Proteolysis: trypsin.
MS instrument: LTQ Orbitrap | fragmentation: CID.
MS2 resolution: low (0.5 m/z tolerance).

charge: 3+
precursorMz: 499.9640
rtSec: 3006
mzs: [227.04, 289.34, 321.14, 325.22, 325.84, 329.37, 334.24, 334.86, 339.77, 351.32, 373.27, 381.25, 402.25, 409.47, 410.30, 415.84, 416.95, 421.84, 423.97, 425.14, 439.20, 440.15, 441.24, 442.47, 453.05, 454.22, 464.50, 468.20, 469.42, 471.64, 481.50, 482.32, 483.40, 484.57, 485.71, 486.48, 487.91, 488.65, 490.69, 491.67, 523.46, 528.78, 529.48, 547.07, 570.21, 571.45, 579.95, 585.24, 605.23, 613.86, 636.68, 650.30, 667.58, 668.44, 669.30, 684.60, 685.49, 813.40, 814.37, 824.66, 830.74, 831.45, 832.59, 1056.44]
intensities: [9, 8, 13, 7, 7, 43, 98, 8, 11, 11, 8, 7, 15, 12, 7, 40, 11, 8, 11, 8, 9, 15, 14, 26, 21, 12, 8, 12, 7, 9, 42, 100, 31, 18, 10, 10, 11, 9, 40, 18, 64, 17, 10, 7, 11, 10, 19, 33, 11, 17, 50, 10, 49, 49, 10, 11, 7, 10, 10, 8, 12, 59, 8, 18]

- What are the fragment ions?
  y3: 329.37
y4: 442.47
y5: 570.21
y6: 667.58
y6(2+): 334.24
y7(2+): 415.84
y9(2+): 523.46
y10(2+): 579.95
y11(2+): 636.68
b2: 227.04
b6: 668.44
b7: 831.45
b9: 1056.44
b9(2+): 528.78
b10(2+): 585.24
b11(2+): 613.86
y6-H2O(2+): 325.22
b7-H2O or y7-NH3: 813.40
b6 M+1: 669.30
b7 M+1: 832.59

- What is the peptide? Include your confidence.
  {"LLLISQYPQLGPR": "99%"}

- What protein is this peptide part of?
  Mitochondrial RNA binding protein 1 (Tb11.55.0009, Q386Y3), residues 55 to 67.